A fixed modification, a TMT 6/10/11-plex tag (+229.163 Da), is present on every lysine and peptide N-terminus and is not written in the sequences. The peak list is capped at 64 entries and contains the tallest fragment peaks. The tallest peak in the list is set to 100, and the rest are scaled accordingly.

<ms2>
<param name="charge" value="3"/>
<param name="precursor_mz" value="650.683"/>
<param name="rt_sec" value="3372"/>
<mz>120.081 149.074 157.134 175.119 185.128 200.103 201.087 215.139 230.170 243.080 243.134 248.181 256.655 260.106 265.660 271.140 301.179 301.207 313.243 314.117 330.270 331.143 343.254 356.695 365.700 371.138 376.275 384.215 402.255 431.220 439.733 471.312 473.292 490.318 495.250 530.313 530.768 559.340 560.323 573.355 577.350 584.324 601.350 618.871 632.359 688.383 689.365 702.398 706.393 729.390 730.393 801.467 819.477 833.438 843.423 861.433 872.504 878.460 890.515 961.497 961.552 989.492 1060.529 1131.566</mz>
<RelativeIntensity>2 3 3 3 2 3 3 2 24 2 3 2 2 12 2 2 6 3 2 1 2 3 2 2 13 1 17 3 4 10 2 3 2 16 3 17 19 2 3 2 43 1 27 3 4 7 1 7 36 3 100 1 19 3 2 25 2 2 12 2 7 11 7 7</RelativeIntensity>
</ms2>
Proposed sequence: ATQAEMQAALESNK
Match probability: 99%
Not ruled out: none in contention
Modified residues: only the fixed ones | Chemical formula: C76[13C]8H142N20[15N]2O28S | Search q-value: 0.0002 | Observed mass: 1949.027 Da
Annotated peaks: 157.134 internal AL-CO | 185.128 internal AL | 200.103 internal QA | 201.087 internal AE | 215.139 internal LE-CO | 230.170 cleaved tag | 243.134 internal LE | 260.106 internal MQ | 271.140 internal QAA | 301.207 b1 | 331.143 internal MQA | 376.275 y1 | 402.255 b2 | 473.292 y2-NH3 | 490.318 y2 | 530.313 b3 | 559.340 y3-H2O | 560.323 y3-NH3 | 573.355 a4 | 577.350 y3 | 584.324 b4-NH3 | 601.350 b4 | 688.383 y4-H2O | 689.365 y4-NH3 | 702.398 a5 | 706.393 y4 | 730.393 b5 | 801.467 y5-H2O | 819.477 y5 | 833.438 a6 | 843.423 b6-H2O | 861.433 b6 | 872.504 y6-H2O | 890.515 y6 | 961.497 a7 | 961.552 y7 | 989.492 b7 | 1060.529 b8 | 1131.566 b9

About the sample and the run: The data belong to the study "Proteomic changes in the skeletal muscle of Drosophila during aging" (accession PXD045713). Taxon: Drosophila melanogaster. Protease for the digest: trypsin. Fragmentation by HCD; spectra measured on Orbitrap Fusion.